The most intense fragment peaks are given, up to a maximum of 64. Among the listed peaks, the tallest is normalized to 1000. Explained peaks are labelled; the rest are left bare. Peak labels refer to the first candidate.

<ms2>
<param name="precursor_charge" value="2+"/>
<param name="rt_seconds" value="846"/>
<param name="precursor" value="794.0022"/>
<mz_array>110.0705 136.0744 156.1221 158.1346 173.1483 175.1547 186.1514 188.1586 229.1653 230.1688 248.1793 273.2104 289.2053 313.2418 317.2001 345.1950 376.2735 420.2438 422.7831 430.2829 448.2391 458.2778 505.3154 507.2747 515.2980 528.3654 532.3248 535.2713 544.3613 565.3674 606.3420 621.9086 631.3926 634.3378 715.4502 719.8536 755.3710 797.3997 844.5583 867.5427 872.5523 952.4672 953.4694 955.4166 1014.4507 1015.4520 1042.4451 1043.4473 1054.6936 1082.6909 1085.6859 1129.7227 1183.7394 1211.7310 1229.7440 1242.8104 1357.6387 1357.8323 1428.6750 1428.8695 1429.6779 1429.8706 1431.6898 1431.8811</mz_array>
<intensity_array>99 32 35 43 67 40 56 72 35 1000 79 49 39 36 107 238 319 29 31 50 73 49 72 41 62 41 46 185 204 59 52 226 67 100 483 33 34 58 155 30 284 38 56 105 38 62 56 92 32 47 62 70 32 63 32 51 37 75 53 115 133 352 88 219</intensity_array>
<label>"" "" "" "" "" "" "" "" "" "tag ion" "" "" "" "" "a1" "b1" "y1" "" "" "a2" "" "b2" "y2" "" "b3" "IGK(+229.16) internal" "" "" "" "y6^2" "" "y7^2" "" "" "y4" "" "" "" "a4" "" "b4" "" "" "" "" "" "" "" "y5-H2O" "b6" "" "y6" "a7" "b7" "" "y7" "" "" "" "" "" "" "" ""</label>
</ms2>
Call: (+229.16)-DIGK(+229.16)PIEK(+229.16)
Confidence in the match: very high, 99%
Close rivals: none close
Modifications: a TMT 6/10/11-plex tag on the N-terminus, a TMT 6/10/11-plex tag on K4 and a TMT 6/10/11-plex tag on K8 | Bonds covered: 6 of 7 | Neutral mass: 1585.990 Da | Residues whose order the peaks leave open: P5-I6

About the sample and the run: Enzyme used for proteolysis: trypsin. Precursors were fragmented using HCD.